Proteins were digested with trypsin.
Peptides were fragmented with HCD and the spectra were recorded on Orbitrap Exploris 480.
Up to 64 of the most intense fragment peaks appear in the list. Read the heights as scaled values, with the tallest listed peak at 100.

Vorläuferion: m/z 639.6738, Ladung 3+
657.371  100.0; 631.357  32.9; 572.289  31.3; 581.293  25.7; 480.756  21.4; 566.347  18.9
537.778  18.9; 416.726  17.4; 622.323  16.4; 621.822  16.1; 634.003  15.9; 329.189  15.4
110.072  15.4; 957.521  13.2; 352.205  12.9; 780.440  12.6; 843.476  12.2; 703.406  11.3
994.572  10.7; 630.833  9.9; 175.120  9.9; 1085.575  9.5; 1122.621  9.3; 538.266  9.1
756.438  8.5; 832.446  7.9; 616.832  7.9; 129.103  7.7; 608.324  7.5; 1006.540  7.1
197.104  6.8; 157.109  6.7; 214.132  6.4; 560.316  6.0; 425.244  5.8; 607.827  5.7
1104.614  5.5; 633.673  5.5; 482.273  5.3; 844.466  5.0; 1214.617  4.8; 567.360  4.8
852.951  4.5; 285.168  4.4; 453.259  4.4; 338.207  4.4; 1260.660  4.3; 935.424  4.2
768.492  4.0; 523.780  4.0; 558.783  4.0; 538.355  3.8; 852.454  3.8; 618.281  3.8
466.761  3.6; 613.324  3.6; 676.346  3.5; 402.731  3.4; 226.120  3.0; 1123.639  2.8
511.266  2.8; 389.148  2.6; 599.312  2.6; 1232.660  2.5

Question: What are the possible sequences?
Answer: GRPAAIHEQNSVPGLTNR
Reliability: firm

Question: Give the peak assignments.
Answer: 657.371 y6+, 572.289 b11-H2O++, 581.293 b11++, 480.756 b9++, 566.347 b6+, 537.778 b10++, 416.726 b8++, 622.323 b12-NH3++, 621.822 b12-H2O++, 634.003 prec-NH3+++, 329.189 y6++, 110.072 Imm-H, 957.521 y9+, 352.205 b7++, 843.476 y8+, 703.406 b7+, 630.833 b12++, 175.120 y1+, 1085.575 y10+, 756.438 y7+, 832.446 b8+, 197.104 b2-NH3+, 157.109 y1-H2O+, 214.132 b2+, 560.316 y5+, 633.673 prec-H2O+++, 1214.617 y11+, 852.951 y16++ iso1, 453.259 b5+, 1260.660 b12+, 852.454 y16++, 676.346 y12++, 1232.660 a12+

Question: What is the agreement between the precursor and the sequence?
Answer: Using the theoretical m/z of 639.6732, one obtains an error of +1.0 ppm.

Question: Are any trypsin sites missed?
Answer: No, none.